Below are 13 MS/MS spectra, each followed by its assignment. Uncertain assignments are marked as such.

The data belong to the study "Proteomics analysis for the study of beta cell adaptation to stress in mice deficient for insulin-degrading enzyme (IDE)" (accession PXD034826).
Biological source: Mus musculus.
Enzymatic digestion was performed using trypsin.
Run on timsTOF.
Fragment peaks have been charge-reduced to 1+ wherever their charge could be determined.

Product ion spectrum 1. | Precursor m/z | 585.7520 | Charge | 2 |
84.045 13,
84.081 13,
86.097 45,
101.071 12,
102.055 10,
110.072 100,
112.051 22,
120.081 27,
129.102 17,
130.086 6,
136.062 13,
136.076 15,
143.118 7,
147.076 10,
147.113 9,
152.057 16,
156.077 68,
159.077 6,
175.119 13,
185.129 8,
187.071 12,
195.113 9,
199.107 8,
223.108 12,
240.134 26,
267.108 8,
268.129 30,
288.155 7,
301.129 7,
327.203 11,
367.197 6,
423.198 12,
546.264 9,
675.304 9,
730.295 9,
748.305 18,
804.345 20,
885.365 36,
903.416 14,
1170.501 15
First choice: DAVHYGGWEH - 0.80
Fragment annotation:
m/z 156.077: y1
m/z 748.305: y6
m/z 885.365: y7
m/z 187.071: b2
m/z 423.198: b4
m/z 267.108: y2-H2O
m/z 730.295: y6-H2O
m/z 268.129: b3-H2O
m/z 159.077: a2
m/z 1170.501: p
m/z 301.129: int HY
m/z 84.045: immonium E-H2O
m/z 102.055: immonium E
m/z 110.072: immonium H
m/z 136.076: immonium Y

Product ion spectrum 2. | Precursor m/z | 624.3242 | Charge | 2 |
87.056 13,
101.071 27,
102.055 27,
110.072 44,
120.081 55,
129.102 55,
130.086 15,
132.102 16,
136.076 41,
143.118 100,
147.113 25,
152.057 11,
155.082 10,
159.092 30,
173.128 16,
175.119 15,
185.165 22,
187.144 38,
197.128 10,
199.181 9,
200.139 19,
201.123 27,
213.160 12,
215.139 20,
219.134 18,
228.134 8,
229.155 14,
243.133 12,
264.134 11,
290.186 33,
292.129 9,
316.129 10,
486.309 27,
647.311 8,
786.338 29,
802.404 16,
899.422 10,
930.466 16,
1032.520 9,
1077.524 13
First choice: (+57.02)-LFQSNDPTLR - 0.75
Fragment annotation:
m/z 175.119: y1
m/z 486.309: y4
m/z 802.404: y7
m/z 930.466: y8
m/z 1077.524: y9
m/z 647.311: b5
m/z 143.118: a1
m/z 290.186: a2
m/z 87.056: immonium N
m/z 101.071: immonium Q
m/z 120.081: immonium F

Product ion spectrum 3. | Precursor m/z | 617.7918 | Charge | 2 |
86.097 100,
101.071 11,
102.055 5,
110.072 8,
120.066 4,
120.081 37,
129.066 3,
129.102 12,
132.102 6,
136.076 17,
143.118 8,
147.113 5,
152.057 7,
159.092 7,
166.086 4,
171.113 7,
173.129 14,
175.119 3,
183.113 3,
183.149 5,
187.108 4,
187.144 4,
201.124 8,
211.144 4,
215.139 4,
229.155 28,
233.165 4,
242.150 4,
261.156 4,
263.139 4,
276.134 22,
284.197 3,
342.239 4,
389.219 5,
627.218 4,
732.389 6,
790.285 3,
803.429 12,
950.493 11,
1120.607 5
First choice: DC(+57.02)HDVYISLI - 0.45
Fragment annotation:
m/z 132.102: y1
m/z 627.218: b5
m/z 790.285: b6
m/z 86.097: immonium L/I
m/z 110.072: immonium H
m/z 136.076: immonium Y

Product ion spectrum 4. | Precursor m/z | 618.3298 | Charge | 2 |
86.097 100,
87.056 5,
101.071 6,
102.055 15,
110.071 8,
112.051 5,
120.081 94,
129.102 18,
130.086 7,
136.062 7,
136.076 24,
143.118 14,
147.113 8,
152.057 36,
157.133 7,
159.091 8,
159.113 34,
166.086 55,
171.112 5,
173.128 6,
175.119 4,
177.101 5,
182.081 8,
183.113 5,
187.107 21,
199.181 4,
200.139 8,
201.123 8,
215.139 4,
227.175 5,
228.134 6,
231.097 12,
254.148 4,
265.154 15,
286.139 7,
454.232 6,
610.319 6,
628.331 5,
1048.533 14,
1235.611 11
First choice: SVLGDVGITEVF - 0.80
Fragment annotation:
m/z 166.086: y1
m/z 265.154: y2
m/z 187.107: b2
m/z 628.331: b7
m/z 454.232: b5-H2O
m/z 610.319: b7-H2O
m/z 159.113: a2
m/z 143.118: int LG-CO
m/z 171.112: int LG
m/z 215.139: int IT
m/z 231.097: int TE
m/z 286.139: int LGD
m/z 86.097: immonium L/I
m/z 102.055: immonium E
m/z 120.081: immonium F

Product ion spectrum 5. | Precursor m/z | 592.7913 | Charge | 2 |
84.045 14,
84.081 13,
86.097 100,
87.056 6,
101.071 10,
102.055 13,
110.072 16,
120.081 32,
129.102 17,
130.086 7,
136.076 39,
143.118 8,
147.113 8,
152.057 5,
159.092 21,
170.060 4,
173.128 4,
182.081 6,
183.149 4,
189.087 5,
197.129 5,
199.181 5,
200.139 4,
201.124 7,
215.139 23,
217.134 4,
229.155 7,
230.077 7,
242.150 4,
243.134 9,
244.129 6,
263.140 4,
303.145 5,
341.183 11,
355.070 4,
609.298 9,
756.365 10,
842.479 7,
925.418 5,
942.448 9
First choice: LEWFANNYK - 0.98
Chemical formula: C57H77N13O15
Theoretical neutral mass: 1183.5662 Da
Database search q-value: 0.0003
From protein: Eukaryotic peptide chain release factor subunit 1 (Etf1, Q8BWY3)
Position in protein: 375-383
Order not shown by the fragments: L1-E2, A5-Y8
Fragment annotation:
m/z 147.113: y1
m/z 609.298: y5
m/z 756.365: y6
m/z 942.448: y7
m/z 243.134: b2
m/z 129.102: y1-H2O
m/z 130.086: y1-NH3
m/z 925.418: y7-NH3
m/z 215.139: a2
m/z 84.045: immonium E-H2O
m/z 84.081: immonium K-NH3
m/z 86.097: immonium L/I
m/z 87.056: immonium N
m/z 102.055: immonium E
m/z 120.081: immonium F
m/z 136.076: immonium Y
m/z 159.092: immonium W

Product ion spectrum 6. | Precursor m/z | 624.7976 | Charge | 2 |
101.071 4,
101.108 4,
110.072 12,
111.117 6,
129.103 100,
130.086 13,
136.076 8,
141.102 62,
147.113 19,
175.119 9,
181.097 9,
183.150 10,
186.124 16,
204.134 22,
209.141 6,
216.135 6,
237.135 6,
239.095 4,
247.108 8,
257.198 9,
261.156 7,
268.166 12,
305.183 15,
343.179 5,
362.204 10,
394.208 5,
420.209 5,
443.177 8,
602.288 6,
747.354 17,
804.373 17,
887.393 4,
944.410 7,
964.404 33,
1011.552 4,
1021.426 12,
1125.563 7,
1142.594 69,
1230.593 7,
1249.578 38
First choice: (+57.02)-KVGC(+57.02)PTEDTGK - 0.55; KVGC(+57.02)PTE(+57.02)DTGK - 0.10; K(+57.02)VGC(+57.02)PTEDTGK - 0.10
Same sequence; the site is what is uncertain.
Fragment annotation (first sequence):
m/z 147.113: y1
m/z 204.134: y2
m/z 305.183: y3
m/z 420.209: y4
m/z 747.354: y7
m/z 964.404: y9
m/z 186.124: b1
m/z 944.410: b8
m/z 129.103: y1-H2O
m/z 130.086: y1-NH3
m/z 268.166: b2-NH3
m/z 257.198: a2
m/z 443.177: int PTED
m/z 101.108: immonium K

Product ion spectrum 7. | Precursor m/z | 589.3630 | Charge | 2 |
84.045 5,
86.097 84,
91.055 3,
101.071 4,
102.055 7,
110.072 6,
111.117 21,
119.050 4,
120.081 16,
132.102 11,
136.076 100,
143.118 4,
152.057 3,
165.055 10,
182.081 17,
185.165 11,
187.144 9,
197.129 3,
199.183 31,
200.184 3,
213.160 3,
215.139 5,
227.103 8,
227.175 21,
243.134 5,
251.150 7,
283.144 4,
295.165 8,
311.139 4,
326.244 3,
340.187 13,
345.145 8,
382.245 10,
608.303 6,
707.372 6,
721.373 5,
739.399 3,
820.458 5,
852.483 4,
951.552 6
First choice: LIVLDEIHLL - 0.99
Chemical formula: C56H96N12O15
Theoretical neutral mass: 1176.7118 Da
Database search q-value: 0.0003
From protein: U5 small nuclear ribonucleoprotein 200 kDa helicase (Snrnp200, Q6P4T2)
Position in protein: 611-620
Order not shown by the fragments: D5-I7, H8-L9
Fragment annotation:
m/z 132.102: y1
m/z 382.245: y3
m/z 739.399: y6
m/z 852.483: y7
m/z 951.552: y8
m/z 227.175: b2
m/z 326.244: b3
m/z 199.183: a2
m/z 84.045: immonium E-H2O
m/z 86.097: immonium L/I
m/z 102.055: immonium E
m/z 110.072: immonium H
m/z 200.184: a2 M+1

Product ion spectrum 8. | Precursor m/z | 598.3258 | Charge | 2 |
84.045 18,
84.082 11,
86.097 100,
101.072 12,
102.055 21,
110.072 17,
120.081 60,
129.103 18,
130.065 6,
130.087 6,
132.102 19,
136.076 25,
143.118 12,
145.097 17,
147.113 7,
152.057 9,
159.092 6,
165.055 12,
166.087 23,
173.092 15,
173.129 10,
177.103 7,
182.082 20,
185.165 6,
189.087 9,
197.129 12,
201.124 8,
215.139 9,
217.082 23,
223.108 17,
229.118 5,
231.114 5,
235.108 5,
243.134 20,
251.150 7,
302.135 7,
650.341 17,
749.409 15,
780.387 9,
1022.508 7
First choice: LHVNWVVSEL - 0.70
Fragment annotation:
m/z 132.102: y1
m/z 251.150: b2
m/z 650.341: b5
m/z 749.409: b6
m/z 243.134: y2-H2O
m/z 84.045: immonium E-H2O
m/z 86.097: immonium L/I
m/z 102.055: immonium E
m/z 110.072: immonium H
m/z 159.092: immonium W

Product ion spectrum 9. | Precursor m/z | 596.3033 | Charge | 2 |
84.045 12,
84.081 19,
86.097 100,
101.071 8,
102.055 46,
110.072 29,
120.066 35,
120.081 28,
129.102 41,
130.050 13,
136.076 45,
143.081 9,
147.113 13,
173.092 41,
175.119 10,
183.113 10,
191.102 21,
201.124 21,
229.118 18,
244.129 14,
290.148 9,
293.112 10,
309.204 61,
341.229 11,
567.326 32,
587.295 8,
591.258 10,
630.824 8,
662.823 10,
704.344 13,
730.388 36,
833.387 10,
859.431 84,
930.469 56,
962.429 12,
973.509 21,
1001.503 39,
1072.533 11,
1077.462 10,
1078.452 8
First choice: RLAPEYEAAAT - 0.99
Chemical formula: C52H82N14O18
Theoretical neutral mass: 1190.5932 Da
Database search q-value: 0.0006
From protein: Protein disulfide-isomerase A3 (Pdia3, P27773)
Position in protein: 62-72
Order not shown by the fragments: R1-A3, P4-E5
Fragment annotation:
m/z 120.066: y1
m/z 191.102: y2
m/z 341.229: b3
m/z 567.326: b5
m/z 730.388: b6
m/z 859.431: b7
m/z 930.469: b8
m/z 1001.503: b9
m/z 1072.533: b10
m/z 102.055: y1-H2O
m/z 173.092: y2-H2O
m/z 244.129: y3-H2O
m/z 973.509: a9
m/z 587.295: p-H2O++
m/z 143.081: int AA
m/z 293.112: int EY
m/z 84.045: immonium E-H2O
m/z 86.097: immonium L/I
m/z 136.076: immonium Y

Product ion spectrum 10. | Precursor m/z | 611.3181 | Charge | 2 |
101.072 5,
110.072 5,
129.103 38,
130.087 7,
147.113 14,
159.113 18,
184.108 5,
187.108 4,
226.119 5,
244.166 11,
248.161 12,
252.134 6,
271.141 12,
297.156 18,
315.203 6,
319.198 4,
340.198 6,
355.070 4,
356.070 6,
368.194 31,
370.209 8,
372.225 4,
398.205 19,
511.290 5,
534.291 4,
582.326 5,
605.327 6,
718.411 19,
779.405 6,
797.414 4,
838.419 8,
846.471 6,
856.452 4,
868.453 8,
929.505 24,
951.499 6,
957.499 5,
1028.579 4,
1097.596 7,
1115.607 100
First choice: (+57.02)-VNIGQGSHPQK - 0.35
Fragment annotation:
m/z 147.113: y1
m/z 372.225: y3
m/z 838.419: y8
m/z 951.499: y9
m/z 271.141: b2
m/z 130.087: y1-NH3
m/z 129.103: a1
m/z 101.072: immonium Q
m/z 110.072: immonium H

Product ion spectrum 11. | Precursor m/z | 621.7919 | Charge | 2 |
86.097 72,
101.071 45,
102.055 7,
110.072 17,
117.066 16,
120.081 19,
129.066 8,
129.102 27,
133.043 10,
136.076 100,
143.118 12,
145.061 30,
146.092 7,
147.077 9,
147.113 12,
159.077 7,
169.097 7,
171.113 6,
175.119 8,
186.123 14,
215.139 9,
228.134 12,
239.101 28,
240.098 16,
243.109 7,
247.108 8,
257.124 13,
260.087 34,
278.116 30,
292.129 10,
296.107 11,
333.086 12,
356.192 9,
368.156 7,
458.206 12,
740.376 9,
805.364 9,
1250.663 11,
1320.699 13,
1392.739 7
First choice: INQTYQQQYG - 0.35
Fragment annotation:
m/z 239.101: y2
m/z 228.134: b2
m/z 356.192: b3
m/z 86.097: immonium L/I
m/z 101.071: immonium Q
m/z 136.076: immonium Y

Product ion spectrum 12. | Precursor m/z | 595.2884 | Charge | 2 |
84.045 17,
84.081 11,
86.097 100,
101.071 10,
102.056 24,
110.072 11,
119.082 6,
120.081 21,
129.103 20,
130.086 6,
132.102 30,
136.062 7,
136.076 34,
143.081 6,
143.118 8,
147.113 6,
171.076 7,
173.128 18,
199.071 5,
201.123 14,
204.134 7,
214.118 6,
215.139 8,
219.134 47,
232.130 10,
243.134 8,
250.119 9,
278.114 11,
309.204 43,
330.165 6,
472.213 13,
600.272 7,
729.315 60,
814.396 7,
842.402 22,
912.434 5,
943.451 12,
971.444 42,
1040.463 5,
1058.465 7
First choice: RAEDQELESL - 0.99
Chemical formula: C48H80N14O21
Theoretical neutral mass: 1188.5622 Da
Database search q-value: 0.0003
From protein: Chromogranin-A (Chga, P26339)
Position in protein: 434-443
Order not shown by the fragments: R1-D4
Fragment annotation:
m/z 132.102: y1
m/z 219.134: y2
m/z 472.213: b4
m/z 600.272: b5
m/z 729.315: b6
m/z 842.402: b7
m/z 971.444: b8
m/z 1058.465: b9
m/z 201.123: y2-H2O
m/z 330.165: y3-H2O
m/z 1040.463: b9-H2O
m/z 943.451: a8
m/z 215.139: int EL-CO
m/z 243.134: int EL
m/z 84.045: immonium E-H2O
m/z 86.097: immonium L/I
m/z 101.071: immonium Q
m/z 102.056: immonium E

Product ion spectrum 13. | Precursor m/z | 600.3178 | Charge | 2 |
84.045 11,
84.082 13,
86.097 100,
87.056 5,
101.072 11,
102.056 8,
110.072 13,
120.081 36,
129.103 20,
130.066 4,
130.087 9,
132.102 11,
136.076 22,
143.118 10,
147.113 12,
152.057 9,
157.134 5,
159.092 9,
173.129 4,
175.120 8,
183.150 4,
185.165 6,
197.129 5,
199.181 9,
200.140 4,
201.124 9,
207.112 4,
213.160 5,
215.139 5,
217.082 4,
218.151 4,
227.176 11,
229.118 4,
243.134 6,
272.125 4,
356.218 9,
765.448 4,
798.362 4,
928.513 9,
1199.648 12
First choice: DGVYILDLAAK and a sodium ion in place of a proton (+21.982 Da), position not fixed by the fragments - 0.90
From protein: ATP-citrate synthase (Acly, Q91V92)
Position in protein: 210-220
Fragment annotation:
m/z 147.113: y1
m/z 218.151: y2
m/z 765.448: y7
m/z 928.513: y8
m/z 272.125: b3
m/z 798.362: b7
m/z 129.103: y1-H2O
m/z 130.087: y1-NH3
m/z 200.140: y2-H2O
m/z 201.124: y2-NH3
m/z 84.082: immonium K-NH3
m/z 86.097: immonium L/I
m/z 136.076: immonium Y